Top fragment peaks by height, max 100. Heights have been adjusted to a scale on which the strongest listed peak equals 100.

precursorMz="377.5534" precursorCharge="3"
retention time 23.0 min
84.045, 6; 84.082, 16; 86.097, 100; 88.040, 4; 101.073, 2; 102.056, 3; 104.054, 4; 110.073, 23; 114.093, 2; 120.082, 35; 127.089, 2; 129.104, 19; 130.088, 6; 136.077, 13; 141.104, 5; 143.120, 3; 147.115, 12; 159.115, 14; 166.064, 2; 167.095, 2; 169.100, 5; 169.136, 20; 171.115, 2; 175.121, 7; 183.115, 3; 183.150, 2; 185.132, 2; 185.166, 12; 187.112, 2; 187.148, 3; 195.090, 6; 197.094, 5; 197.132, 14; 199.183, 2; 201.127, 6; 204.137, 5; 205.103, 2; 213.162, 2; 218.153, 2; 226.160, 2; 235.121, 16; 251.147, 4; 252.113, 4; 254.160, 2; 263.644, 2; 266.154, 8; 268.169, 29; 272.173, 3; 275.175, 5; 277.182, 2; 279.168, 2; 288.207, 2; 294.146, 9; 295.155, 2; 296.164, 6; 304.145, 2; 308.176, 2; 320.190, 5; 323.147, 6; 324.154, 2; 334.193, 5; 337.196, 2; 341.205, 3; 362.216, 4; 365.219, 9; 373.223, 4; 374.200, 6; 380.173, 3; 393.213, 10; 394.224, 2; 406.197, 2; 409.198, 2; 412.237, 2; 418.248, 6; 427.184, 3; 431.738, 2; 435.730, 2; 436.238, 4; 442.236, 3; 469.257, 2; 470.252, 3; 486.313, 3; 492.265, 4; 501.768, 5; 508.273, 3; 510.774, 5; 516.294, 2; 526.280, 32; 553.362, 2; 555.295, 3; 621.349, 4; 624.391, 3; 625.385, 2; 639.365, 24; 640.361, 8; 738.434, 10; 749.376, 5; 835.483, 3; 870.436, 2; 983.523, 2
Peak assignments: 147.12 is y1 +K | 204.14 is y2 +G | 275.18 is y3 +A | 412.24 is y4 +H | 469.26 is y5 +G | 526.28 is y6 +G | 263.64 is y6²⁺ | 639.37 is y7 +I | 320.19 is y7²⁺ | 738.43 is y8 +V | 835.48 is y9 +P | 418.25 is y9²⁺ | 279.17 is y9³⁺ | 516.29 is y11²⁺ +N(-17.03)V | 197.09 is b2 +VN(-17.03) | 296.16 is b3 +V | 129.10 is y1-H2O | 130.09 is y1-NH3 | 187.11 is y2-NH3 | 394.22 is y4-H2O | 169.10 is a2 | 268.17 is a3 | 143.12 is int IG-CO | 167.10 is int GH-CO | 169.14 is int VP-CO | 171.12 is int IG | 185.17 is int VI-CO | 195.09 is int GH | 197.13 is int VP | 213.16 is int VI | 252.11 is int GGH | 294.15 is int N(-17.03)VP | 84.08 is imm. K-NH3 | 86.10 is imm. L/I | 110.07 is imm. H
Sequence: VN(-17.03)VPVIGGHAGK (moderate)

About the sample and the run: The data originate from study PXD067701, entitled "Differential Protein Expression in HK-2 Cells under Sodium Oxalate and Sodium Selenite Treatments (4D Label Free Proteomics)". Sample: Homo sapiens. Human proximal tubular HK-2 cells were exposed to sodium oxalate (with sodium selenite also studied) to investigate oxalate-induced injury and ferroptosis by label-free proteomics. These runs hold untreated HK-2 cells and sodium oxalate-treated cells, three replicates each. The peptides come from proteins digested with trypsin. Recorded with HCD fragmentation (instrument: Q Exactive).